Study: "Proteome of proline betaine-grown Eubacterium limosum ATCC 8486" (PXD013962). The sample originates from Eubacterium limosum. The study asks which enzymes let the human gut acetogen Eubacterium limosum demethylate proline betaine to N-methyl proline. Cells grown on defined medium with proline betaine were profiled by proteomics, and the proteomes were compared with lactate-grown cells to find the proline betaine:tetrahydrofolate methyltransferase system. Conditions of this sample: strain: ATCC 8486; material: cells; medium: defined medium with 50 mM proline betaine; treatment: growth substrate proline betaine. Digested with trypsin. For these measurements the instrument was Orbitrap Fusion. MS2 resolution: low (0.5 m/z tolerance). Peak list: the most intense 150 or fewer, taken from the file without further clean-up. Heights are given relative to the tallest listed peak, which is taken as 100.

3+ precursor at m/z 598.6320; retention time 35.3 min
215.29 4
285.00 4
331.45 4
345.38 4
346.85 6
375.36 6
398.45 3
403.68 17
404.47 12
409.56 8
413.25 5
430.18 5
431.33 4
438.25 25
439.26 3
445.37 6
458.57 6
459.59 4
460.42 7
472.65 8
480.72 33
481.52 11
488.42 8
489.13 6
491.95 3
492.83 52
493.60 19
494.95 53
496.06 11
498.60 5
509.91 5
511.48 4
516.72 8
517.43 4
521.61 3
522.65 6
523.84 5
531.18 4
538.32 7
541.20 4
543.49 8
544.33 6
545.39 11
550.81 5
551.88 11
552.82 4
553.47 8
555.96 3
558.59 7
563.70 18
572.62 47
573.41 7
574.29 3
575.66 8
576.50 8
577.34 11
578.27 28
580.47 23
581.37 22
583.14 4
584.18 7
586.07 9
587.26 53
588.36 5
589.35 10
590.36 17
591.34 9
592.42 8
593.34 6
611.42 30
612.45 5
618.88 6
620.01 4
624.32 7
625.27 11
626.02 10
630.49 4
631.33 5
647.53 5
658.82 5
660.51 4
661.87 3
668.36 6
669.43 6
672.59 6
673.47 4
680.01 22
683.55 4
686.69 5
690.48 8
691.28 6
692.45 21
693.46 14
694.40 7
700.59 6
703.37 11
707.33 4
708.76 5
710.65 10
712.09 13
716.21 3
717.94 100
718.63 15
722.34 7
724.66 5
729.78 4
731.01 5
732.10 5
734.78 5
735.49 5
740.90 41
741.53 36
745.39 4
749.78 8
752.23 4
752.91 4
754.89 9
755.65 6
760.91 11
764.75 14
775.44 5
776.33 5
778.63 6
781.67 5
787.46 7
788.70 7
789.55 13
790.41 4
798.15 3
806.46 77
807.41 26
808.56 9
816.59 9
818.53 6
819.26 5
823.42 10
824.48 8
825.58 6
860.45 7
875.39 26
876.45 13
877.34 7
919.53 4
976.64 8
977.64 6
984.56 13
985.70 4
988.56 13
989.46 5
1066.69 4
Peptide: YPENWQGLNFDVLAK, almost certain, 99%
PTMs: none
Monoisotopic mass: 1792.8784 Da
Mass error: -2.4 ppm
Bond coverage: 5 of 14
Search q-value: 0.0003
Stretches of unproven order: Y1-Q6, D11-K15
What each peak is: 403.68 y7++, 438.25 b7++, 494.95 b8++, 545.39 y5+, 551.88 b9++, 625.27 b10++, 692.45 y6+, 806.46 y7+, 807.41 y7+ isotope, 875.39 b7+, 876.45 b7+ isotope, 919.53 y8+, 976.64 y9+, 977.64 y9+ isotope, 988.56 b8+, 989.46 b8+ isotope